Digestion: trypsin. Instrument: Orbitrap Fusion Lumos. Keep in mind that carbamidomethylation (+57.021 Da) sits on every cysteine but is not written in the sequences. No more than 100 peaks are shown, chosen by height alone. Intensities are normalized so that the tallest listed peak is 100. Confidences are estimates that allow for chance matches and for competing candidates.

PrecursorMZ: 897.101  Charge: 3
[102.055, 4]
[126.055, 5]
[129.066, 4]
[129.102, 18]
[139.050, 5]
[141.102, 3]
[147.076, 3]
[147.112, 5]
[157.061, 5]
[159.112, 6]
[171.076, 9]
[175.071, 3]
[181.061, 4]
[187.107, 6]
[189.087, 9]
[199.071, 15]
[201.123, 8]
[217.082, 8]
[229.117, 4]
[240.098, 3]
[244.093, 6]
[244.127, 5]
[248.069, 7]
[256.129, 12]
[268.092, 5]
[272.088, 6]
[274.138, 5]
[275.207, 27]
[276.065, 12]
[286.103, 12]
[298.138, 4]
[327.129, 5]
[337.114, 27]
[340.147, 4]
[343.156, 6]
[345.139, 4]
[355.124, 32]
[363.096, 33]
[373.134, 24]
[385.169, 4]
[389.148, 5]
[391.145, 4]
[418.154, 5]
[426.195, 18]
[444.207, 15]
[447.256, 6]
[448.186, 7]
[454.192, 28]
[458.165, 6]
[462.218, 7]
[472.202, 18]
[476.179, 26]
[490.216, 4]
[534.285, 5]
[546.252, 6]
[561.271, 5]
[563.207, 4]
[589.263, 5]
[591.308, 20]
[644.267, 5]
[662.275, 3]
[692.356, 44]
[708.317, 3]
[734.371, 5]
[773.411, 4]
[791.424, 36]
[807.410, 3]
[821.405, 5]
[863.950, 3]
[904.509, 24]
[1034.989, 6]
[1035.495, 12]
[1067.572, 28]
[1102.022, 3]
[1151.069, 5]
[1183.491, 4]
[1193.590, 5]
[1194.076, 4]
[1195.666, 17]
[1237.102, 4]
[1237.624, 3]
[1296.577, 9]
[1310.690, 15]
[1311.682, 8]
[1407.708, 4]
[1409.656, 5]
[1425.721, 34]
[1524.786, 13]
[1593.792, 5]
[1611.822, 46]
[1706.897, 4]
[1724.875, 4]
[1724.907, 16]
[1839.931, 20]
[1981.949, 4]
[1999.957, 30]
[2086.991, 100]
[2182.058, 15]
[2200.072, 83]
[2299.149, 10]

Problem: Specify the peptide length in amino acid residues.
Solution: Peptide length = 25 residues.

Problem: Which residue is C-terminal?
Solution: Lysine, i.e. K.

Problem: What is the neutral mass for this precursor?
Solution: 2688.281 Da, the result of (m/z minus 1.00728) times 3.

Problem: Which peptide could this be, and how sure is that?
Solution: ESSSVLSCDISVDDKYIVTGSGDKK (prob. 0.99)

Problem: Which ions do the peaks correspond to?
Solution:
102.055  a1
129.102  y1-H2O
147.076  SS-CO internal
147.112  y1
157.061  SS-H2O internal
175.071  SS internal
187.107  y3-NH3^2
189.087  a2
199.071  b2-H2O
201.123  LS internal
217.082  b2
229.117  DI internal
244.127  DK internal
248.069  SC internal
256.129  SSV-H2O internal
274.138  SSV internal
275.207  y2
276.065  CD internal
286.103  b3-H2O
363.096  SCD internal
373.134  b4-H2O
389.148  CDI internal
391.145  b4
447.256  y4
462.218  a5
472.202  b5-H2O
476.179  LSCD internal
490.216  b5
534.285  y5
591.308  y6
692.356  y7
773.411  y8-H2O
791.424  y8
904.509  y9
1034.989  y19-H2O^2
1035.495  y19-NH3^2
1067.572  y10
1193.590  y22^2
1195.666  y11
1237.102  y23^2
1310.690  y12
1311.682  y12 isotope
1407.708  y13-H2O
1425.721  y13
1524.786  y14
1611.822  y15
1706.897  y16-H2O
1724.907  y16
1839.931  y17
1981.949  y18-H2O
1999.957  y18
2086.991  y19
2182.058  y20-H2O
2200.072  y20
2299.149  y21

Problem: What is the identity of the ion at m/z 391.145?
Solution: mz=391.145; ion=b4; description=the first 4 residues (ESSS), charge 1+

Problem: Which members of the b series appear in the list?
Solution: b2, b4 and b5.

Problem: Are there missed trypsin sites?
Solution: No cut occurred after K15 and K24, so the count is 2.